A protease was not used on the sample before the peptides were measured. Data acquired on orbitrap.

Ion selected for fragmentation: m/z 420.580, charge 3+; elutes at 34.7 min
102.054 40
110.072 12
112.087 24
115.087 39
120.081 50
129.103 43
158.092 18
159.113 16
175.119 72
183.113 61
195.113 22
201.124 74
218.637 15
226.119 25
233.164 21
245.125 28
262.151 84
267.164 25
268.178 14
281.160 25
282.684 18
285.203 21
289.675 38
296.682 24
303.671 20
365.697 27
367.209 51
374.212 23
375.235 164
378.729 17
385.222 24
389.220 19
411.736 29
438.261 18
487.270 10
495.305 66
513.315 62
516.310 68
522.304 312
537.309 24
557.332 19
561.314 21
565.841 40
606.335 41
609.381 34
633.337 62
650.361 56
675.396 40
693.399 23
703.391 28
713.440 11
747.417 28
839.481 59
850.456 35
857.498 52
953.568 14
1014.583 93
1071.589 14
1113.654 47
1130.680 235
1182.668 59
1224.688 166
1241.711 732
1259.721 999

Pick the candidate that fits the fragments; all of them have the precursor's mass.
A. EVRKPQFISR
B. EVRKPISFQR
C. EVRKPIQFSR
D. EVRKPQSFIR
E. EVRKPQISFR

It's A: EVRKPQFISR.

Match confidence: confident, 99%
Peak identities: a1 = 102.054, imm(R-NH3) = 112.087, imm(F) = 120.081, y1-NH3 = 158.092, y1 = 175.119, a2 = 201.124, y2-NH3 = 245.125, y2 = 262.151, b5-H2O^2 = 296.682, y6-NH3^2 = 365.697, b3-H2O = 367.209, y6^2 = 374.212, y3 = 375.235, b3 = 385.222, internal QFI = 389.220, y7^2 = 438.261, b4-H2O = 495.305, b4 = 513.315, y8^2 = 516.310, y4 = 522.304, y9-NH3^2 = 557.332, y9^2 = 565.841, y5-NH3 = 633.337, y5 = 650.361, y6 = 747.417, y7-H2O = 857.498, y8-NH3 = 1014.583, y9-NH3 = 1113.654, y9 = 1130.680, parent = 1259.721